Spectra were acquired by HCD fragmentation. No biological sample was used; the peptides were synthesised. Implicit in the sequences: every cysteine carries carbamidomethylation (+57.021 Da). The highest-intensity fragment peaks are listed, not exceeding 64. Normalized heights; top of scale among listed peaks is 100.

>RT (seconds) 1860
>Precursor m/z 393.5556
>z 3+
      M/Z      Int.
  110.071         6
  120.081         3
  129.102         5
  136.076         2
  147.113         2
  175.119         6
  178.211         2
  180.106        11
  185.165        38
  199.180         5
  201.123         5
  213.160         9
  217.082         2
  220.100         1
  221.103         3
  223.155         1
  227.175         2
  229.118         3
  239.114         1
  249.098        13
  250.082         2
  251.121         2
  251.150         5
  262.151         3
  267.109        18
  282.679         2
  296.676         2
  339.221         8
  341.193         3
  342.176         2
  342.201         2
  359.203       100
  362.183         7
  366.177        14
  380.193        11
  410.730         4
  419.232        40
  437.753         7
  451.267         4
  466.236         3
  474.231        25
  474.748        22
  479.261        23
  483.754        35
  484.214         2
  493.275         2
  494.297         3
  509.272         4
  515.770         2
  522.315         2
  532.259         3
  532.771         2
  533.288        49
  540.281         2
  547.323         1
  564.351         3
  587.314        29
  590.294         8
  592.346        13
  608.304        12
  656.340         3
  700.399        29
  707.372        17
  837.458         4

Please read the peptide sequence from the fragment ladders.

Precursor m/z = 393.5556, charge = 3+, neutral mass = 1177.645 Da.

y series from the C-terminal end, starting value H2O + H+ (19.018):
y1 175.119: +156.101 = R
y2 262.151: +87.032 = S
y3 359.203: +97.052 = P
y4 474.231: +115.028 = D
y5 587.314: +113.083 = L/I
y6 700.399: +113.085 = L/I
y7 837.458: +137.059 = H
From: last y ion; to: whole peptide (MH+); difference: 341.19 = a gap (residues unknown)

b ions: N-terminus first, starting mass one proton (1.007):
b2 213.160: +212.153 = possibly L/I + V
b3 342.201: +129.041 = E
b4 479.261: +137.060 = H
b5 592.346: +113.085 = L/I

So far the sequence reads [212.153]EHLLDPSR, with masses in place of the unread parts. L stands for leucine or isoleucine, which have the same mass.

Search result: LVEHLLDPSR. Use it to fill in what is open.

LV accounts for the 212.153 gap (calc. 212.152).
Peptide mass: 1177.646 Da (calculated).

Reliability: near certain, 99%
Ions assigned: 110.071: immonium H | 175.119: y1+ | 180.106: y3++ | 185.165: a2+ | 199.180: internal LL-CO | 201.123: internal VE-CO | 213.160: b2+ | 223.155: internal HL-CO | 227.175: internal LL | 229.118: internal VE | 239.114: internal EH-CO | 249.098: internal EH-H2O | 251.150: internal HL | 262.151: y2+ | 267.109: internal EH | 296.676: b5++ | 341.193: y3-H2O+ | 342.176: y3-NH3+ | 342.201: b3+ | 359.203: y3+ | 362.183: internal EHL-H2O | 366.177: internal VEH | 380.193: internal EHL | 410.730: b7++ | 419.232: y7++ | 451.267: a4+ | 474.231: y4+ | 474.748: y8-H2O++ | 479.261: b4+ | 483.754: y8++ | 493.275: internal EHLL | 533.288: y9++ | 564.351: a5+ | 587.314: y5+ | 592.346: b5+ | 700.399: y6+ | 837.458: y7+